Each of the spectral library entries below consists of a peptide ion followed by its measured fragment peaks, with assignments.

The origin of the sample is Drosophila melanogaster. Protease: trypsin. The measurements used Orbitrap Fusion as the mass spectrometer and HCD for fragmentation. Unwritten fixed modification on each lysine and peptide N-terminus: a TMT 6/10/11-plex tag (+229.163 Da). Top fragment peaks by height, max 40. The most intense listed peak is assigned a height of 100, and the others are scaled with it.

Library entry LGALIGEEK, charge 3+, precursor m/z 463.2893
124.039	1	?
141.066	5	?
159.076	8	internal GE-CO
170.045	2	?
171.113	2	internal IG
176.160	1	?
187.071	8	internal GE
195.076	1	?
213.087	2	?
230.170	19	whole tag
241.082	2	?
244.157	5	y2-H2O 2+
299.673	2	?
315.259	4	a1
343.254	7	b1
359.028	2	?
360.028	4	?
361.024	1	?
376.275	41	y1
400.275	19	b2
443.317	22	a3
470.310	2	?
471.312	100	b3
487.307	10	y2-H2O
505.318	41	y2
556.401	24	a4
583.392	2	?
584.396	88	b4
616.350	3	y3-H2O
634.360	10	y3
669.486	3	a5
673.371	6	y4-H2O
691.382	46	y4
697.480	7	b5
754.502	7	b6
804.466	2	y5
883.545	1	b7
Match confidence: near certain

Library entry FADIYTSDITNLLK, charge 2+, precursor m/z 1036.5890
169.097	5	?
188.159	4	?
230.170	57	whole tag
282.180	5	?
283.139	4	?
329.237	4	?
349.243	12	a1
376.274	37	y1
377.237	18	b1
420.279	5	a2
448.274	14	b2
489.358	21	y2
491.316	4	?
563.301	100	b3
602.442	13	y3
610.411	3	?
648.390	4	a4
676.385	27	b4
716.485	11	y4
738.469	9	?
811.453	5	a5
817.532	14	y5
839.448	22	b5
851.553	10	?
922.483	3	b6-H2O
930.616	12	y6
940.495	10	b6
1028.078	4	parent-NH3 2+
1045.642	5	y7
1062.646	4	?
1132.674	6	y8
1142.553	33	b8
1175.730	4	?
1233.720	8	y9
1255.637	6	b9
1396.783	7	y10
1470.724	6	b11
1509.869	5	y11
1583.812	4	b12
1915.034	4	?
Match confidence: near certain

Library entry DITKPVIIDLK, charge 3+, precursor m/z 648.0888
187.108	9	?
197.128	7	internal PV
230.170	82	whole tag
273.212	6	?
345.197	44	b1
376.275	36	y1
430.286	11	a2
436.784	6	?
444.799	27	?
458.281	19	b2
458.797	65	b4 2+
489.360	100	y2
507.323	10	b5 2+
542.860	45	?
556.858	73	b6 2+
559.328	16	b3
576.355	11	?
599.402	19	?
604.387	47	y3
613.400	54	b7 2+
633.415	6	?
657.413	9	?
669.942	16	b8 2+
692.471	10	y8 2+
717.471	50	y4
727.456	77	b9 2+
742.995	11	y9 2+
758.461	7	?
759.461	10	?
761.469	14	?
783.998	7	b10 2+
799.537	18	y10 2+
830.556	29	y5
857.051	15	?
885.066	6	?
892.569	30	?
893.070	64	?
894.072	84	?
916.588	10	b4
1026.677	55	y7
Match confidence: near certain

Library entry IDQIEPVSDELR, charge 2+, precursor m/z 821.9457
158.092	11	y1-NH3
169.133	7	internal PV-CO
175.119	47	y1
197.128	7	internal PV
230.170	94	whole tag
244.092	6	internal DQ
271.176	11	y2-NH3
288.202	65	y2
315.259	38	a1
332.108	10	internal SDE
343.253	38	b1
399.187	13	internal PVSD
417.245	67	y3
458.280	100	b2
528.229	10	internal PVSDE
558.344	14	a3
586.339	67	b3
619.303	8	y5
671.428	19	a4
699.422	46	b4
798.397	11	y7-NH3
800.471	14	a5
812.940	10	parent-H2O 2+
815.425	82	y7
828.465	96	b5
925.518	8	b6
926.457	7	y8-H2O
944.467	21	y8
1024.586	12	b7
1057.550	18	y9
1167.598	12	y10-H2O
1168.584	19	y10-NH3
1185.608	48	y10
1226.644	22	b9
1300.635	36	y11
1355.686	12	b10
1413.719	9	?
1484.756	20	?
1485.755	42	?
1487.762	32	?
Match confidence: near certain